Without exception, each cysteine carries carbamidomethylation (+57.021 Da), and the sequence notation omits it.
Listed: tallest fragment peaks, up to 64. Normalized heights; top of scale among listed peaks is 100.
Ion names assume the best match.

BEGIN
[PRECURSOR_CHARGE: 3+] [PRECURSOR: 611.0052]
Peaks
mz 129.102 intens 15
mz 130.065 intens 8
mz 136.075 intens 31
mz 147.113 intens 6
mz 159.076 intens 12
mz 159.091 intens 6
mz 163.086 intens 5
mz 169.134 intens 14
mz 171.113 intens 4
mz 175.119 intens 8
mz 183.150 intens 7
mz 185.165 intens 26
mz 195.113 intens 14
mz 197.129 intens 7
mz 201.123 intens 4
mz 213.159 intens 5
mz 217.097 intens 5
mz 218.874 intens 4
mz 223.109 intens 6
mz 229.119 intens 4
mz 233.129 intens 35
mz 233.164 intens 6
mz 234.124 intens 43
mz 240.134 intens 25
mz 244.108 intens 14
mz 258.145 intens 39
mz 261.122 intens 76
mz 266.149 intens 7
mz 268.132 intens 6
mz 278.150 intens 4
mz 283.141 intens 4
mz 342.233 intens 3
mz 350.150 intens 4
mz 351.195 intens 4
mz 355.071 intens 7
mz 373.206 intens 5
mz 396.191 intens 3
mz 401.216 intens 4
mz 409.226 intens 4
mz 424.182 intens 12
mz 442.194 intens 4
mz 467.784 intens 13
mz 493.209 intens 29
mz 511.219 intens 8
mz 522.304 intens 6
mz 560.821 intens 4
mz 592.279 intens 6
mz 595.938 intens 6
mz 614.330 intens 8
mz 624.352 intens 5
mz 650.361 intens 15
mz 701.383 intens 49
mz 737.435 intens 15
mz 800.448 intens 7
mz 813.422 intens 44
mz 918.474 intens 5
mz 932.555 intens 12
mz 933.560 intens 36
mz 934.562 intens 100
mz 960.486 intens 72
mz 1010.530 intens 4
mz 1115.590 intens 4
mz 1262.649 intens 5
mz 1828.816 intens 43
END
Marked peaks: 147.113: y1, 701.383: y6, 351.195: y6²⁺, 800.448: y7, 1115.590: y10, 1262.649: y11, 213.159: b2, 918.474: b8, 129.102: y1-H2O, 185.165: a2, 159.091: immonium W
Plausible peptides:
1. IVGWIFSDLVPDDVKK (confidence 0.90)
Modified residues: none | Chemical formula: C87H135N19O24 | Precursor mass error: +0.6 ppm | Intensity explained: 13% | Bonds covered: 7 of 15 | Observed mass: 1829.994 Da | Residues whose order the peaks leave open: I1-V2, G3-I5, S7-D8, P11-K15

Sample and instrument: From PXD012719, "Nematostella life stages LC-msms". The sample derives from Nematostella vectensis. The digestion used trypsin. Instrument of acquisition: Q Exactive. The peak lists were processed by MaxQuant, which moves fragments of known charge to their 1+ m/z.